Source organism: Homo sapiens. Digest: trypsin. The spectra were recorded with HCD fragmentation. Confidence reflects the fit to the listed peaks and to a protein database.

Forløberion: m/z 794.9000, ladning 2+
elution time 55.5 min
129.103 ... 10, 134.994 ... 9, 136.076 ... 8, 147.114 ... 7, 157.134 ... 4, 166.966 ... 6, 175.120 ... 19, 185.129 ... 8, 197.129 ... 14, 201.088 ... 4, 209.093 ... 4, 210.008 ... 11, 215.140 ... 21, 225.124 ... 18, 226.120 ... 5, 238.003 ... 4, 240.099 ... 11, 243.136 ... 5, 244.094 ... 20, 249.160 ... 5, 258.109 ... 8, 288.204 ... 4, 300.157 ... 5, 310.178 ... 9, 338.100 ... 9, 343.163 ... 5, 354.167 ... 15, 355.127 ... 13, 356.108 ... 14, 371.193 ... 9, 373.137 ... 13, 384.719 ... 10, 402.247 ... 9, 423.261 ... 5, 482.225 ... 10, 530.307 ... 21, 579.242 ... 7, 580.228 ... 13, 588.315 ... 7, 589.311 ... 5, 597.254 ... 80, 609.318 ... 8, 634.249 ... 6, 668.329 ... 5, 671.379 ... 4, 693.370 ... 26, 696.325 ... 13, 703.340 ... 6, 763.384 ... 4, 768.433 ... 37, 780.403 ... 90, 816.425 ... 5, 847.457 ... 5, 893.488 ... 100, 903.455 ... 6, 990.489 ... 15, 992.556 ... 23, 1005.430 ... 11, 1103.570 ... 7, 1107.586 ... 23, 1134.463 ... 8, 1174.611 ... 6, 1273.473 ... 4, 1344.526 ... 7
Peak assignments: y1 +R at 175.120; y2 +L at 288.204; y3 +N at 402.247; y4 +Q at 530.307; y5 +Y at 693.370; y6 +S at 780.403; y7 +L at 893.488; y8 +V at 992.556; y9 +D at 1107.586; b2 +(-17.03)-QL at 225.124; b3 +E at 354.167; b4 +Q at 482.225; b5 +D at 597.254; b6 +V at 696.325; y10-18(2+) at 609.318; b5-18 at 579.242; b5-17 at 580.228; a2 at 197.129; a6 at 668.329; internal-LE-28 at 215.140; internal-EQ-18 at 240.099; internal-LE at 243.136; internal-QD at 244.094; internal-EQ at 258.109; internal-QDV at 343.163; internal-EQD-18 at 355.127; internal-LEQ at 371.193; internal-EQD at 373.137; imm Y at 136.076
Possible peptides:
#1 (-17.03)-QLEQDVLSYQNLR: 0.90
Modifications: cyclisation to pyroglutamate on the N-terminus
Formula: C69H109N19O24
Mass error: -2.4 ppm
Share of listed intensity explained: 69%
Protein match: CDK5 regulatory subunit-associated protein 2 (CDK5RAP2, Q96SN8)
Residues: 593-605
Protein's organism: Homo sapiens
Neutral mass: 1587.785 Da
Order not shown by the fragments: Q1-L2